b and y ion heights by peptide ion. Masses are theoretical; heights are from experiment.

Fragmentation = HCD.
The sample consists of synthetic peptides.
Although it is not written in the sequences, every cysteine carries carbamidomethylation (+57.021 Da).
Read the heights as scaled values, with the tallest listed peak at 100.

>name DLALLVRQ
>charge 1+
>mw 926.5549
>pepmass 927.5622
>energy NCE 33
147.08 7 (y1)
229.12 15 (b2)
300.16 83 (b3)
303.18 10 (y2)
402.25 7 (y3)
413.24 79 (b4)
515.33 5 (y4)
526.32 37 (b5)
625.39 9 (b6)
628.41 4 (y5)
699.45 4 (y6)
781.49 34 (b7)
812.54 100 (y7)

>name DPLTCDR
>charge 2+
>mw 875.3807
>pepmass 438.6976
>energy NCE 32
175.12 19 (y1)
213.09 22 (b2)
290.15 7 (y2)
326.17 6 (b3)
381.18 14 (y6(2+))
450.18 27 (y3)
551.22 100 (y4)
664.31 62 (y5)
761.36 4 (y6)

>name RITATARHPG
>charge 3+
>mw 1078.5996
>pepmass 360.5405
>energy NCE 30
173.09 100 (y2)
186.12 1 (b3(2+))
270.19 6 (b2)
310.15 3 (y3)
319.67 2 (y6(2+))
355.19 2 (y7(2+))
371.24 10 (b3)
385.74 97 (b7(2+))
405.71 1 (y8(2+))
442.28 11 (b4)
454.26 28 (b8(2+))
466.25 5 (y4)
537.29 9 (y5)
543.32 4 (b5)
614.36 9 (b6)
638.34 7 (y6)
709.37 2 (y7)
770.46 11 (b7)
810.42 1 (y8)

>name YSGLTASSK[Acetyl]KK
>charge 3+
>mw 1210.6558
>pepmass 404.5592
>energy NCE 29
147.11 11 (y1)
251.10 15 (b2)
266.68 1 (y4(2+))
275.21 15 (y2)
308.12 2 (b3)
310.19 10 (y5(2+))
345.71 16 (y6(2+))
396.23 64 (y7(2+))
445.31 8 (y3)
452.78 21 (y8(2+))
481.29 49 (y9(2+))
524.80 76 (y10(2+))
532.35 26 (y4)
619.38 84 (y5)
690.41 79 (y6)
791.46 100 (y7)
904.55 3 (y8)

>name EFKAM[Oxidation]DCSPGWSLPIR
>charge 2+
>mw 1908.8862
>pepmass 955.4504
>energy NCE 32
175.12 27 (y1)
277.12 7 (b2)
288.20 5 (y2)
385.26 52 (y3)
405.21 4 (b3)
476.25 29 (b4)
498.34 12 (y4)
585.37 31 (y5)
623.29 4 (b5)
738.31 5 (b6)
771.45 6 (y6)
817.39 41 (y14(2+))
828.47 9 (y7)
890.93 12 (y15(2+))
925.53 100 (y8)
985.38 6 (b8)
1012.56 37 (y9)
1172.59 68 (y10)
1287.61 48 (y11)
1434.65 19 (y12)
1505.69 31 (y13)

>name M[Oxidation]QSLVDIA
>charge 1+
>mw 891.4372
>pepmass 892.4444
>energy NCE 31
276.10 100 (b2)
363.13 58 (b3)
476.22 34 (b4)
575.29 17 (b5)
690.31 23 (b6)

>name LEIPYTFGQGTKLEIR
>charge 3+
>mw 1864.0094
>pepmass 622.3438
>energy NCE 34
175.12 7 (y1)
243.13 100 (b2)
288.20 22 (y2)
356.22 3 (b3)
417.25 4 (y3)
472.78 1 (y8(2+))
501.29 10 (y9(2+))
530.33 7 (y4)
574.82 17 (y10(2+))
616.33 5 (b5)
625.35 40 (y11(2+))
658.42 5 (y5)
706.88 27 (y12(2+))
755.41 75 (y13(2+))
759.47 4 (y6)
811.95 8 (y14(2+))
816.49 20 (y7)
944.55 7 (y8)
1001.57 26 (y9)
1148.64 16 (y10)
1249.69 16 (y11)
1335.69 1 (b12)
1412.75 4 (y12)

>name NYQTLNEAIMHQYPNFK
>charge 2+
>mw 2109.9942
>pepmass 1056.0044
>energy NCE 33
147.11 6 (y1)
278.11 29 (b2)
294.18 21 (y2)
406.17 38 (b3)
408.22 10 (y3)
505.28 100 (y4)
507.22 24 (b4)
620.30 5 (b5)
624.81 1 (y10(2+))
668.34 34 (y5)
734.35 2 (b6)
746.36 4 (y12(2+))
796.40 15 (y6)
802.90 3 (y13(2+))
853.42 7 (y14(2+))
863.39 6 (b7)
933.46 30 (y7)
998.98 2 (y16(2+))
1047.51 16 (b9)
1064.50 32 (y8)
1177.58 17 (y9)
1248.62 21 (y10)
1315.61 4 (b11)
1377.66 13 (y11)
1443.67 5 (b12)
1491.70 27 (y12)
1604.79 9 (y13)
1606.73 11 (b13)
1705.84 13 (y14)
1817.83 2 (b15)
1833.90 2 (y15)

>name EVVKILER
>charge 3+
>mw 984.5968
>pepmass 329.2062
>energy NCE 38
175.12 65 (y1)
304.16 44 (y2)
329.72 5 (y5(2+))
417.25 76 (y3)
530.33 100 (y4)
658.42 19 (y5)
757.49 1 (y6)

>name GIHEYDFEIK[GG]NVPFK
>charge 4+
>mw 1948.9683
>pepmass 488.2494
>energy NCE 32
147.11 22 (y1)
171.11 2 (b2)
196.12 10 (y3(2+))
294.18 29 (y2)
308.17 12 (b3)
358.16 3 (b6(2+))
391.23 100 (y3)
423.75 2 (y6(2+))
431.69 3 (b7(2+))
437.21 16 (b4)
480.29 10 (y7(2+))
490.30 8 (y4)
496.21 2 (b8(2+))
600.28 11 (b5)
604.35 11 (y5)
618.34 2 (y9(2+))
673.82 2 (b10(2+))
715.30 37 (b6)
730.84 2 (b11(2+))
846.48 6 (y6)
862.37 18 (b7)
959.57 2 (y7)
991.42 25 (b8)
1104.50 14 (b9)

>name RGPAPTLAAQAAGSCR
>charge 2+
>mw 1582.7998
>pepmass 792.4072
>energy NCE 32
175.12 100 (y1)
214.13 16 (b2)
335.15 16 (y2)
382.22 37 (b4)
382.72 12 (b8(2+))
418.24 17 (b9(2+))
479.20 13 (y4)
482.27 11 (b10(2+))
517.79 26 (b11(2+))
550.24 12 (y5)
580.32 11 (b6)
601.80 17 (y12(2+))
621.28 13 (y6)
693.40 24 (b7)
714.36 17 (y15(2+))
749.34 20 (y7)
764.44 28 (b8)
820.37 22 (y8)
835.48 35 (b9)
891.41 19 (y9)
963.54 35 (b10)
1004.49 14 (y10)
1034.57 34 (b11)
1105.61 46 (b12)
1162.63 28 (b13)
1202.59 45 (y12)
1249.66 20 (b14)
1370.68 30 (y14)
1409.70 16 (b15)
1427.71 76 (y15)